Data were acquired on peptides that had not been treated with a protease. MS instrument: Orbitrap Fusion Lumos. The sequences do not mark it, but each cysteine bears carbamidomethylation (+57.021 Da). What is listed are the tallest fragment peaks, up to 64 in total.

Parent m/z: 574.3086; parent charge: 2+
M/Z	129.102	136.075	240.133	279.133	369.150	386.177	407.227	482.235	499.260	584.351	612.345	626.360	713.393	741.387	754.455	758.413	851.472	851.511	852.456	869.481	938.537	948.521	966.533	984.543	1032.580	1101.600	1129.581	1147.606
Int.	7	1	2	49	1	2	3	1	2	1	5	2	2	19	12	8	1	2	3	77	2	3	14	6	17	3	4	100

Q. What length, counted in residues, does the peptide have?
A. It has 9 residues.

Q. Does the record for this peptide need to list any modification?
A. No, there is none to report.

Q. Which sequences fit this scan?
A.
  DNRLLEKPY [0.99]

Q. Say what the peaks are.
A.
136.08,immonium Y
279.13,y(2)+
369.15,b(3)-NH3+
386.18,b(3)+
407.23,y(3)+
482.24,b(4)-NH3+
499.26,b(4)+
584.35,a(5)+
612.35,b(5)+
713.39,a(6)+
741.39,b(6)+
851.47,b(7)-H2O+
852.46,b(7)-NH3+
869.48,b(7)+
938.54,a(8)+
948.52,b(8)-H2O+
966.53,b(8)+
1032.58,y(8)+
1147.61,prec+